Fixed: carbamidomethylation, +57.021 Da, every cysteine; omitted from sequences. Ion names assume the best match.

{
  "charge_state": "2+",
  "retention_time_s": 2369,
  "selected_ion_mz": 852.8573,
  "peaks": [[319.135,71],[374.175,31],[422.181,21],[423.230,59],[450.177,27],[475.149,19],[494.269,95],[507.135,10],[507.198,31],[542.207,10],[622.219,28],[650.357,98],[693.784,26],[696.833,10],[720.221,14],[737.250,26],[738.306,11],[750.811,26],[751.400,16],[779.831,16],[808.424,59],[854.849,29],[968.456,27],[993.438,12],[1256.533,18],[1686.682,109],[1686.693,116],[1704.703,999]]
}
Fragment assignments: [(319.135, "b3"), (422.181, "a4"), (423.230, "y3"), (450.177, "b4"), (494.269, "y4"), (507.198, "b5"), (622.219, "b6"), (650.357, "y6"), (693.784, "y13^2"), (720.221, "b7-17"), (737.250, "b7"), (750.811, "y14^2"), (751.400, "y7"), (808.424, "y8"), (968.456, "y9"), (1704.703, "precursor")]
Sequences that fit:
1. FGNMGDDCGTGVAFTR (prob. 0.99)
Calculated mass: 1703.7032 Da; Bonds covered: 11 of 15; Measured neutral mass: 1703.700 Da; Residues whose order the peaks leave open: F1-G2, G11-V12, F14-R16

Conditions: Digested with trypsin.